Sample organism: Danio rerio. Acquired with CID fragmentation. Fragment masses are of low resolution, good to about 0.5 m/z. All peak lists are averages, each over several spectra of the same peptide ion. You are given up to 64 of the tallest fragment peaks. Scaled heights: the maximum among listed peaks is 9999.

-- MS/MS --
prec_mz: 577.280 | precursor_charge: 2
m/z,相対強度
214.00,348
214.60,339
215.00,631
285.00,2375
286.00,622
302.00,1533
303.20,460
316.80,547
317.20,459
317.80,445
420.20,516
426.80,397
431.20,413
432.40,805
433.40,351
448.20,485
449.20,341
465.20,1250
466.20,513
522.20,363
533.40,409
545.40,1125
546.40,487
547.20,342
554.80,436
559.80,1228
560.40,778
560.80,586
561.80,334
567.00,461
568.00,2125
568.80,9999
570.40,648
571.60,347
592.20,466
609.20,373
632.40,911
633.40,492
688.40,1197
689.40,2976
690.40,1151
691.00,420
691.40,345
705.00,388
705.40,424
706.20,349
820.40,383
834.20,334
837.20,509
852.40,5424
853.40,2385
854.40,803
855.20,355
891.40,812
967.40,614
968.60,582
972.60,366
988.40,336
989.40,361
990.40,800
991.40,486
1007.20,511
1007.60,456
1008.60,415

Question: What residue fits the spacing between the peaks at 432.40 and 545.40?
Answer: The two peaks differ by 113.00; this matches leucine or isoleucine (L/I), residue mass 113.08.

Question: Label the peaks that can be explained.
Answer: 852.40 (y8), 689.40 (y7), 853.40 (y8+i), 302.00 (b2), 465.20 (b3), 690.40 (y7+i), 545.40 (y5), 632.40 (y6), 432.40 (y4), 967.40 (y9), 466.20 (b3+i), 633.40 (y6+i), 546.40 (y5+i), 317.20 (y3), 1007.60 (b9), 609.20 (b5), 522.20 (b4), 989.40 (b9-H2O)

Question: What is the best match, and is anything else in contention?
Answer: WDYGSLDAVK (very high)

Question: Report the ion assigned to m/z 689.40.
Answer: m/z 689.40 is due to y7, that is, the last 7 residues (GSLDAVK), charge 1+.